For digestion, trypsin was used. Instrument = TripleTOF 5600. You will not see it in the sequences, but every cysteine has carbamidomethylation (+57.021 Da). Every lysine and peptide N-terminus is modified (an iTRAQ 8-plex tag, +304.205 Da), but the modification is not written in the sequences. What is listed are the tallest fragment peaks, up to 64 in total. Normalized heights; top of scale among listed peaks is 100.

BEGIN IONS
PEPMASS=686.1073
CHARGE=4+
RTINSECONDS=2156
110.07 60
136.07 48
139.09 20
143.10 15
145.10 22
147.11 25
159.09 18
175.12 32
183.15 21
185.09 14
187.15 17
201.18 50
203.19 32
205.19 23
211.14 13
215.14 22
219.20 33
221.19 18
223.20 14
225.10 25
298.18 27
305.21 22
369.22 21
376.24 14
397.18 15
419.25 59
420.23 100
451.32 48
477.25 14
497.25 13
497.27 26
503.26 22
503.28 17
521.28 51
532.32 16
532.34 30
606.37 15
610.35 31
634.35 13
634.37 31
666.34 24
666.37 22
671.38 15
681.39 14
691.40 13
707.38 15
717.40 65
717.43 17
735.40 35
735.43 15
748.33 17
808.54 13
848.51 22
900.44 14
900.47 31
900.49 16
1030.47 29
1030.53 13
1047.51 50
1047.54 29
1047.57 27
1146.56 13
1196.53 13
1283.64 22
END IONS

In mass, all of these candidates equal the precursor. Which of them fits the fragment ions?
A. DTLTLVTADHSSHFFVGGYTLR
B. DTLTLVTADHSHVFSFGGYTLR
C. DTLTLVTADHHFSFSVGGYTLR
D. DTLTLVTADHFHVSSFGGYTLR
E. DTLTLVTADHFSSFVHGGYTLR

B, that is, DTLTLVTADHSHVFSFGGYTLR.

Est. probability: 0.99
Interpreted peaks:
110.07  H immonium
136.07  Y immonium
175.12  y1
420.23  b1
503.26  y13^3
503.28  b2-H2O
521.28  b2
606.37  a3
634.37  b3
666.37  y6
717.40  b4-H2O
735.40  b4
848.51  b5
900.47  y8
1047.54  y9
1283.64  y11